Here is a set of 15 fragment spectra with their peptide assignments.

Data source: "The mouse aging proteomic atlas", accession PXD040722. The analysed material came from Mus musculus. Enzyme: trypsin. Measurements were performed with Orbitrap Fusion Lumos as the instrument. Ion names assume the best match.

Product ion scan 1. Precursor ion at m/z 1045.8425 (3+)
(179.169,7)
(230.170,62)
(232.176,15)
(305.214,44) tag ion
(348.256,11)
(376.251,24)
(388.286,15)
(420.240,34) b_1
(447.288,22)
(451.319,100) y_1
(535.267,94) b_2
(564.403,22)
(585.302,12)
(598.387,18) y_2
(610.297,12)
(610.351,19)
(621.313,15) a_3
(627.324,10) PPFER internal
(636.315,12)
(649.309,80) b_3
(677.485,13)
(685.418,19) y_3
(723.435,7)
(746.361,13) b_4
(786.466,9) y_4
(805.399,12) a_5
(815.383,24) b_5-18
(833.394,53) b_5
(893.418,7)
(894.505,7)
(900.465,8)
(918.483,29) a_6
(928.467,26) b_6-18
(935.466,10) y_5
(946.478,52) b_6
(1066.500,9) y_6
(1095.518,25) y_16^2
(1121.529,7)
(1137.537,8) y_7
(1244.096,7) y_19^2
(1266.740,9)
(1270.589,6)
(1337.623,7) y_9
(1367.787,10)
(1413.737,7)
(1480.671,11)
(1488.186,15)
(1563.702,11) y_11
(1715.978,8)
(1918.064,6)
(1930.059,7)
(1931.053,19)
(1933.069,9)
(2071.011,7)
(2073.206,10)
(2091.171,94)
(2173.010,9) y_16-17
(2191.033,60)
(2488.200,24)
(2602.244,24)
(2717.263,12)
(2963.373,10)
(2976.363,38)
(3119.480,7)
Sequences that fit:
1. [+304.2071]-DDNPSLPPFERPEAEAMC[+45.9877]TSFK[+304.2071] | probable

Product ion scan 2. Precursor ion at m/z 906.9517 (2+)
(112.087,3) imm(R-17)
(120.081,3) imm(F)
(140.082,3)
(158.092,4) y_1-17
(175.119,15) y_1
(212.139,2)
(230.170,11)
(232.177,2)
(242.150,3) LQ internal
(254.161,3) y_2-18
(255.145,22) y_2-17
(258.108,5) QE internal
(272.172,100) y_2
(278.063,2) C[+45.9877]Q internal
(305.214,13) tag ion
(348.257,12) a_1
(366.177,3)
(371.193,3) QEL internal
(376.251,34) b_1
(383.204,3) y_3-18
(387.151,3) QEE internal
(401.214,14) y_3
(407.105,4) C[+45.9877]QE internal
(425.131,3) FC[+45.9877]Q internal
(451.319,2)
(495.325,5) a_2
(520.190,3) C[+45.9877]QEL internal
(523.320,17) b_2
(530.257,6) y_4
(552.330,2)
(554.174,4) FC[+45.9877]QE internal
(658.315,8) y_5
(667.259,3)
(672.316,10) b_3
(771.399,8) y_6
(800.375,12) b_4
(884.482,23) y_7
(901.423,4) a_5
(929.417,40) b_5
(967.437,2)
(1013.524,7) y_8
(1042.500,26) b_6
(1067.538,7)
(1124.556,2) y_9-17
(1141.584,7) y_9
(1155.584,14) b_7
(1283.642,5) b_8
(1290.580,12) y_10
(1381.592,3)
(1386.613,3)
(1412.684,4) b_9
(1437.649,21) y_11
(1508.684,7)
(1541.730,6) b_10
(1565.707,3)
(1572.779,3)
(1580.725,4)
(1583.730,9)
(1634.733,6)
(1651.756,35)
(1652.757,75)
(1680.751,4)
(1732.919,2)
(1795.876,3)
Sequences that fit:
1. [+304.2071]-AFC[+45.9877]QELLQEEPR | probable

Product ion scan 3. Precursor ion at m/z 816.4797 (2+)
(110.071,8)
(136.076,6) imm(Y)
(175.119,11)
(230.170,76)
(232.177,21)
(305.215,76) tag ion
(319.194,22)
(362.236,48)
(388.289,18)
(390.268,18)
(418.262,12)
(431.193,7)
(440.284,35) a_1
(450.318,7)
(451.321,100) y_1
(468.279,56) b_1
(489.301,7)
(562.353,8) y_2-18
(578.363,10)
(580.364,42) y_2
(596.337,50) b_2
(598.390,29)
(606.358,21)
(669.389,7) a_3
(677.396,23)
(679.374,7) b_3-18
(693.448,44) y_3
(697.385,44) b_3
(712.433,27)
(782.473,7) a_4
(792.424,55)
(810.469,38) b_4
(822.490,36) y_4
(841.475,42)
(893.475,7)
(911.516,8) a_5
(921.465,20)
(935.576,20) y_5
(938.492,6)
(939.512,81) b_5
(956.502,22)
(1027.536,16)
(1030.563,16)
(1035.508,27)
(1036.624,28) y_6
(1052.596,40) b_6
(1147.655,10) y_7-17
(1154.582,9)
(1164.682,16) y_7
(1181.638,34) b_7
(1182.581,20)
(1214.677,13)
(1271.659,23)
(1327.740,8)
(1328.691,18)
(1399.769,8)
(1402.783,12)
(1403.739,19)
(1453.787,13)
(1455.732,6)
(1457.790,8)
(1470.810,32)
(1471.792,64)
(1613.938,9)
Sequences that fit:
1. (+304.21)-YQTLELEK(+304.21) | secure
Modified residues: a TMTpro tag on the N-terminus and a TMTpro tag on K8

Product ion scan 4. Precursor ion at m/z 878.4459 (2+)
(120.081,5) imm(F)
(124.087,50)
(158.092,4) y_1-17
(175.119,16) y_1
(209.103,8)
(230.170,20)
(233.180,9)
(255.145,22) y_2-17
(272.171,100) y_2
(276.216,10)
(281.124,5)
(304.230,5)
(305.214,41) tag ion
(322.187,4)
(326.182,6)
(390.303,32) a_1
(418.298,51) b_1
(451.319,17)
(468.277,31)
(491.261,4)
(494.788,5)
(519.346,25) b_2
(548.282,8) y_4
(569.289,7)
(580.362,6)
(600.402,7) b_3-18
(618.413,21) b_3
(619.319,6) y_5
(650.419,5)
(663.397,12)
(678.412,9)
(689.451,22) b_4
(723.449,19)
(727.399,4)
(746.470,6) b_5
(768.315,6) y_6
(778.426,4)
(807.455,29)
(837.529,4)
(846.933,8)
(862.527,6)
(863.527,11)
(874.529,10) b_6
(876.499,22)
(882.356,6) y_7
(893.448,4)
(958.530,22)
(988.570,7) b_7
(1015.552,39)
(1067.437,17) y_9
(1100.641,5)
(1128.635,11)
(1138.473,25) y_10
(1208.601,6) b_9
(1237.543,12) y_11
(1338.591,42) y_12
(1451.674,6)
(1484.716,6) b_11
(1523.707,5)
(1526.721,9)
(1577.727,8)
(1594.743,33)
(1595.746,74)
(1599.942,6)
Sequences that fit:
1. [+304.2071]-ITVAGQNC[+45.9877]AFEPR | probable

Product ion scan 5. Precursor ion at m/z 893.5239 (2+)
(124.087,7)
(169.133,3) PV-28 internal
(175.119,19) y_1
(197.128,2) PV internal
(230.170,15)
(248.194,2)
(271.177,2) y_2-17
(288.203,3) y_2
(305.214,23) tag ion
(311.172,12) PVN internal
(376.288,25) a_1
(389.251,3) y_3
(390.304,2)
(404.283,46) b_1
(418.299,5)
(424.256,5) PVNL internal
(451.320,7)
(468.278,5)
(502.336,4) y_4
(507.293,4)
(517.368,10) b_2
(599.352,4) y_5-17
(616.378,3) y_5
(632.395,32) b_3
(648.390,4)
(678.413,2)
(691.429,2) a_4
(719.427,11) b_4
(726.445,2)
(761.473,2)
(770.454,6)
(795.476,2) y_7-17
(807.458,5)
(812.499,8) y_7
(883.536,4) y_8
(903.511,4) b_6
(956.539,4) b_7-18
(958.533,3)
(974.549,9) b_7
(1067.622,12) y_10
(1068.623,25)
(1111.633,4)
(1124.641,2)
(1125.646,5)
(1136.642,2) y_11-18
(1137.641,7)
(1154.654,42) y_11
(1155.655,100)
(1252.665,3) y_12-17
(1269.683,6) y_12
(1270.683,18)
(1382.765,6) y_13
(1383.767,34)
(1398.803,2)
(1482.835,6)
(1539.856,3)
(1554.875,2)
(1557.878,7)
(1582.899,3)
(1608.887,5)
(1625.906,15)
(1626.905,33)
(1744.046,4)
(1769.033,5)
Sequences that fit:
1. (+304.21)-VLDSPSAPVNLTIR | secure
Modified residues: a TMTpro tag on the N-terminus

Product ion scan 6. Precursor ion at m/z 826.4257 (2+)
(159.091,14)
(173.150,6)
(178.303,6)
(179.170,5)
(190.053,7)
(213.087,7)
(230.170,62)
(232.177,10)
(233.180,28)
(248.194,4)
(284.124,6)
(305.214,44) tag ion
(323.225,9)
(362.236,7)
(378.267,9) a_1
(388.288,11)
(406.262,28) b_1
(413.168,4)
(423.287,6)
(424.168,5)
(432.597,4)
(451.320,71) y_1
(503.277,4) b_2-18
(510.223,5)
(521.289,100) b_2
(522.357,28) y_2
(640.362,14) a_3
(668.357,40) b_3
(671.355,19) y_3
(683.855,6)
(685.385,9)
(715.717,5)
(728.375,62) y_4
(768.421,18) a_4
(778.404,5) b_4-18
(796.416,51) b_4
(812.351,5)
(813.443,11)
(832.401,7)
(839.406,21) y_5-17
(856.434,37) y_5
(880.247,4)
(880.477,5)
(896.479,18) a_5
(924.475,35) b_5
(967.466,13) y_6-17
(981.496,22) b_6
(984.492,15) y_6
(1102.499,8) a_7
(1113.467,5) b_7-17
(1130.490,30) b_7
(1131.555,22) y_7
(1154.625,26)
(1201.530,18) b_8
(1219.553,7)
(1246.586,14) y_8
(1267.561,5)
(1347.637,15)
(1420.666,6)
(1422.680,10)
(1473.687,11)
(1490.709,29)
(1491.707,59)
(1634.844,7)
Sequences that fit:
1. [+304.2071]-TDFQQGC[+45.9877]AK[+304.2071] | probable

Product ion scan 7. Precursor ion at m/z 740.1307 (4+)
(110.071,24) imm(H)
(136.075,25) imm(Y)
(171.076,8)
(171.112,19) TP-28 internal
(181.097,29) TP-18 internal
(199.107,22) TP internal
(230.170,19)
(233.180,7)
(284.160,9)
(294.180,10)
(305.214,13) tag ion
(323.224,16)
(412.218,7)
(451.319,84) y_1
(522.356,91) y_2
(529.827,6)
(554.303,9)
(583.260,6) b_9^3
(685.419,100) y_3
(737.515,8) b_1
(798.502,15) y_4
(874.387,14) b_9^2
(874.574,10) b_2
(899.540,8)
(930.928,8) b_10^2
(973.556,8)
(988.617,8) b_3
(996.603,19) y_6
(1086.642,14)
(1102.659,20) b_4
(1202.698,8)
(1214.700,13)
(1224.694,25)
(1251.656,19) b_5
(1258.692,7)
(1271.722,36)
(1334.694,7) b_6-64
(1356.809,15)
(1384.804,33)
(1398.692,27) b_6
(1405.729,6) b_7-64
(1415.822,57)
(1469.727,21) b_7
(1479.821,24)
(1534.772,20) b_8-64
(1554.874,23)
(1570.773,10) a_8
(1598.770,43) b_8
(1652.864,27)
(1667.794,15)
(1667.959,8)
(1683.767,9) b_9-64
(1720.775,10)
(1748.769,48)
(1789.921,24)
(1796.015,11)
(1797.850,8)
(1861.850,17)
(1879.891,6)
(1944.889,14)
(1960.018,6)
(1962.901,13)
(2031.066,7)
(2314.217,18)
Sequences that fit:
1. [+304.2071]-K[+304.2071]HNNC[+45.9877]M[+15.9949]AEC[+45.9877]LTPTIYAK[+304.2071] | probable

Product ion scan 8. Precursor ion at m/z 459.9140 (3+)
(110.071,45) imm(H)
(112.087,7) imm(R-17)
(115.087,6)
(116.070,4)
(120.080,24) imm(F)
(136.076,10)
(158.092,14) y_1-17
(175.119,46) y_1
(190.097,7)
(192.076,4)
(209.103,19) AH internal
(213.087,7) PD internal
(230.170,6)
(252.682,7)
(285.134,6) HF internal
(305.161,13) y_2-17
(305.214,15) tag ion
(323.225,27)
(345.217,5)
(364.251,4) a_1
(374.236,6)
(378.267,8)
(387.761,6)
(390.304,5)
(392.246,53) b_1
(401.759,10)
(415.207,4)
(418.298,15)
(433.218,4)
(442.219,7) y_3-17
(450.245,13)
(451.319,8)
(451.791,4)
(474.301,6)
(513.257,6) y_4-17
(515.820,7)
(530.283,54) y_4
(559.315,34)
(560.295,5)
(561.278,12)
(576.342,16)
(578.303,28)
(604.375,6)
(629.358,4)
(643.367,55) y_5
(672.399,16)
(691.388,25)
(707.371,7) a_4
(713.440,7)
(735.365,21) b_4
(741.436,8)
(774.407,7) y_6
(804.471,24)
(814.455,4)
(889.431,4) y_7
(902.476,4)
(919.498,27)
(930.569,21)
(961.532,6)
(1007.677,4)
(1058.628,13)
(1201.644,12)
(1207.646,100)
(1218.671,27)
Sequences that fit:
1. (+304.21)-SPDMLAHFR | secure
Modified residues: a TMTpro tag on the N-terminus

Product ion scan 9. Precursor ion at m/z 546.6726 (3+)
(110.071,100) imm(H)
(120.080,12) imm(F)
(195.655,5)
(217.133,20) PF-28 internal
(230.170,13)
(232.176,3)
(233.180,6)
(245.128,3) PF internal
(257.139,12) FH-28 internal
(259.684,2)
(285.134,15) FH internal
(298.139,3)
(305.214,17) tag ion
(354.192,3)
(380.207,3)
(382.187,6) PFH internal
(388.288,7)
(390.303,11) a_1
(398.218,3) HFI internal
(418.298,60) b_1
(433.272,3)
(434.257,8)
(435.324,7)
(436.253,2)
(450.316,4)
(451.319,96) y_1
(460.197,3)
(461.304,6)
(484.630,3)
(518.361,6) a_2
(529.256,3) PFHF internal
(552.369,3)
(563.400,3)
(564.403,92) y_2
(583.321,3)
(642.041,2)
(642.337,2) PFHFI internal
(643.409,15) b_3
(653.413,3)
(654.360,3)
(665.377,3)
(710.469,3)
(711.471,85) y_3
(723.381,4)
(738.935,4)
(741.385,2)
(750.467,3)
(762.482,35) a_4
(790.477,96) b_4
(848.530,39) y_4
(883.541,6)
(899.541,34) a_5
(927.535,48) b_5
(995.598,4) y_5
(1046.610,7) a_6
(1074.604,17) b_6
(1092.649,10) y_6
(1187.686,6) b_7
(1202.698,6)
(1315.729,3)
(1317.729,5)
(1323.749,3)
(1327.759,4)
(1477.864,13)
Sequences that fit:
1. (+304.21)-IQPFHFIK(+304.21) | secure
Modified residues: a TMTpro tag on the N-terminus and a TMTpro tag on K8

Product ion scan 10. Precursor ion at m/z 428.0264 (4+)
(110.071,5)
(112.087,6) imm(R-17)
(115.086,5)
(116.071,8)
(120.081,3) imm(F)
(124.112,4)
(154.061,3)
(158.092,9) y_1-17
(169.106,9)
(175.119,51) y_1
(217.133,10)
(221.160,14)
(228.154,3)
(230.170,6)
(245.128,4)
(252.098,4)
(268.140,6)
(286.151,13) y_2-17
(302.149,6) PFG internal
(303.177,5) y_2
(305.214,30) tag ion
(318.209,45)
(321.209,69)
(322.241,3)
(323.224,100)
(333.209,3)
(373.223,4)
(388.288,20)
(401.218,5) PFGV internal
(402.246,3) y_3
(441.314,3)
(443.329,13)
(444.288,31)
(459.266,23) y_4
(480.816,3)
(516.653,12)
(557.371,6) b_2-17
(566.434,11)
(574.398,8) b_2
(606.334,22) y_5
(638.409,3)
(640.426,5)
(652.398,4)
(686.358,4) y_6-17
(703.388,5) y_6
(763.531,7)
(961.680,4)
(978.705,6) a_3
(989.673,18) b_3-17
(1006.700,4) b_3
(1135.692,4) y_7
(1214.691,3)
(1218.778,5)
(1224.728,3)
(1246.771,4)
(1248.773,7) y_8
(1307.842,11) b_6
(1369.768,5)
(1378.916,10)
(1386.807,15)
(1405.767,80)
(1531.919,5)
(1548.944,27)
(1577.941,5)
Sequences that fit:
1. (+304.21)-RLK(+304.21)PFGVQR | secure
Modified residues: a TMTpro tag on the N-terminus and a TMTpro tag on K3

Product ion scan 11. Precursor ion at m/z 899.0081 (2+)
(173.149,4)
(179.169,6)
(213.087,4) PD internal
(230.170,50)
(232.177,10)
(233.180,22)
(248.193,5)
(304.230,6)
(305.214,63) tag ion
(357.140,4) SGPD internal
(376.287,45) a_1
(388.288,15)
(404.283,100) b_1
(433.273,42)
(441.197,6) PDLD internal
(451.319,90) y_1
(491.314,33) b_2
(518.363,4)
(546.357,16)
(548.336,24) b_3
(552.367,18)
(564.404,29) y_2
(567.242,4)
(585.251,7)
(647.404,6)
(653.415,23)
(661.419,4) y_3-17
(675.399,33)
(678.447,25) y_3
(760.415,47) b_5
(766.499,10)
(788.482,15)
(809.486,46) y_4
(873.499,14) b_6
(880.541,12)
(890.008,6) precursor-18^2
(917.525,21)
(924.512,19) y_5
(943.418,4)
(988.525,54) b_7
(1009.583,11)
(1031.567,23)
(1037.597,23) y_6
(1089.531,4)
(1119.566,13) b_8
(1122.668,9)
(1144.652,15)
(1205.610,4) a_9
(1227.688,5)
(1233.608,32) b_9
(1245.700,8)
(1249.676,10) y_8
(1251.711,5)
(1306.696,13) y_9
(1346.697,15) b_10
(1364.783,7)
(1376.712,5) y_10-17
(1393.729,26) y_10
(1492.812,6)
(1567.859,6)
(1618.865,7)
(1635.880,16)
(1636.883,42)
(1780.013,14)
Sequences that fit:
1. (+304.21)-VSGPDLDMNLK(+304.21) | secure
Modified residues: a TMTpro tag on the N-terminus and a TMTpro tag on K11

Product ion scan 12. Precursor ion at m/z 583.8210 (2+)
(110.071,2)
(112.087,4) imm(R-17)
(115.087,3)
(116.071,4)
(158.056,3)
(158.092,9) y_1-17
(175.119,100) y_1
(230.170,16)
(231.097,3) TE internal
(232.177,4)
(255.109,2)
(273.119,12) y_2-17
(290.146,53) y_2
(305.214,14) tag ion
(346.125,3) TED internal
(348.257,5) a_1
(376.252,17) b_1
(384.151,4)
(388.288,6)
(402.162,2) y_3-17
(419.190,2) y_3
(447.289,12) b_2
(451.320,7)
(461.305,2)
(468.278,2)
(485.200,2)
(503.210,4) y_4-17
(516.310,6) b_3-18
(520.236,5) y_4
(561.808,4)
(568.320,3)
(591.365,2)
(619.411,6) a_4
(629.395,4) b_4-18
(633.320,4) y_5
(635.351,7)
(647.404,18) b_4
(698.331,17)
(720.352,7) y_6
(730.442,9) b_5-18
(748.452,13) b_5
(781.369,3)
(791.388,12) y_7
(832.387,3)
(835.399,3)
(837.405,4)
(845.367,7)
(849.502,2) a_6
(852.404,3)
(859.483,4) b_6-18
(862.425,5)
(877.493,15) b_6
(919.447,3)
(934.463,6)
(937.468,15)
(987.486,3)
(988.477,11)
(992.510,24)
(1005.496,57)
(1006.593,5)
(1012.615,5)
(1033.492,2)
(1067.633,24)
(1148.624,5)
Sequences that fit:
1. (+304.21)-AASLTEDR | secure
Modified residues: a TMTpro tag on the N-terminus

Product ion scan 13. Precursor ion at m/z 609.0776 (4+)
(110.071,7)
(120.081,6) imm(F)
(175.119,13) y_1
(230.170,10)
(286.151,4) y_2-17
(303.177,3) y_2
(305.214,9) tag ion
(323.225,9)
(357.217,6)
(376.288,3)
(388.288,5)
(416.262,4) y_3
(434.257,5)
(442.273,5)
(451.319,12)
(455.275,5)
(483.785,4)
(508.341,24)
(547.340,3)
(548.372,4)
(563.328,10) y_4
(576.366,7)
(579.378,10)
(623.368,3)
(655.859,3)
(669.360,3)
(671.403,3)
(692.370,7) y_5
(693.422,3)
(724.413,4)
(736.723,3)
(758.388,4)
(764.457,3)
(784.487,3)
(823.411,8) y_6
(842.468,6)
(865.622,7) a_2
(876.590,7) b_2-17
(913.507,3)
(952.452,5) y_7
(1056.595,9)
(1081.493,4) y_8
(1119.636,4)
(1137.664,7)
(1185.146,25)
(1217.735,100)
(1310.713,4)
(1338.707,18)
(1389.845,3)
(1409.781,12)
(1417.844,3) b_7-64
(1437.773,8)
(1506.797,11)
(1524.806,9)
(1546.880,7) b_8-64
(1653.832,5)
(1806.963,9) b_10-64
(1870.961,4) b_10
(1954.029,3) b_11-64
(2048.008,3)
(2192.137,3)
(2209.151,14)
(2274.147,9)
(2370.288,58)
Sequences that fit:
1. (+304.21)-RK(+304.21)PM(+15.99)SQEEMEFIQR | probable
Modified residues: a TMTpro tag on the N-terminus, a TMTpro tag on K2 and oxidation on M4

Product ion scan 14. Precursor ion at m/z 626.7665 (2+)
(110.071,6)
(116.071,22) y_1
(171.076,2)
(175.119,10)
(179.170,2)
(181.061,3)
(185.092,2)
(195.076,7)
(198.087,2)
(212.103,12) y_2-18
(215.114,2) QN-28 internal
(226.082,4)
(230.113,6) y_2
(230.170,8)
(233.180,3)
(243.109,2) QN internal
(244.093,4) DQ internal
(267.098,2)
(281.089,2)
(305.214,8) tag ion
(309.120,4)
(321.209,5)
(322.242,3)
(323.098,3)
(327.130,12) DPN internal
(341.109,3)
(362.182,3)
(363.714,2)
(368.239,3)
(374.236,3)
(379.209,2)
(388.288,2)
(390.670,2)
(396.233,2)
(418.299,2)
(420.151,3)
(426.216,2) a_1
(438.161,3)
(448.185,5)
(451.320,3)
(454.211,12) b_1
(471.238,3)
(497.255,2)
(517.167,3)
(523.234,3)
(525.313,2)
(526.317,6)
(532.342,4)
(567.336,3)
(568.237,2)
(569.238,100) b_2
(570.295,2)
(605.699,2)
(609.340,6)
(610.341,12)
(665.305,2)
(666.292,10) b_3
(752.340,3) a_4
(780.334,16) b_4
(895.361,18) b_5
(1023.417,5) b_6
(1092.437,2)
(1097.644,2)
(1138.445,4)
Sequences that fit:
1. [+304.2071]-C[+45.9877]DPNDQNP | probable

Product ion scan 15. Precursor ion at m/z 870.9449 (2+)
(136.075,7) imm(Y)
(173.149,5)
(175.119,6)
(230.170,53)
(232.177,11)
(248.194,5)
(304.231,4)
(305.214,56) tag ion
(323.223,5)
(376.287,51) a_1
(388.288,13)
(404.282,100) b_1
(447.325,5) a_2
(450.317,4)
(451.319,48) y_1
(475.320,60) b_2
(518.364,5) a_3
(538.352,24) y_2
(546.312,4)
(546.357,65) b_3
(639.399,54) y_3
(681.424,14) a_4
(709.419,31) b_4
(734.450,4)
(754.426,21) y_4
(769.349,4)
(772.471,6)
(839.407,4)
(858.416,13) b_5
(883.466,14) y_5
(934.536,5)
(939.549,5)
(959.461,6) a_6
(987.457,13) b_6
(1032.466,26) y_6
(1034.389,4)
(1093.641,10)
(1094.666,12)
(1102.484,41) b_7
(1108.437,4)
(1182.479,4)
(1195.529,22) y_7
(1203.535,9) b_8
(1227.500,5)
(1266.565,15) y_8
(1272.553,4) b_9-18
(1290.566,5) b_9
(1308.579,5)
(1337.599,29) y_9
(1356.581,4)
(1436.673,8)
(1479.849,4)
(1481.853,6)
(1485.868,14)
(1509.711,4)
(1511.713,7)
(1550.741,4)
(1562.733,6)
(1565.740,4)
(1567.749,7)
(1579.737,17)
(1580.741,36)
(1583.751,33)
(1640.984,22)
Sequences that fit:
1. [+304.2071]-VAAYC[+45.9877]EDTSK[+304.2071] | probable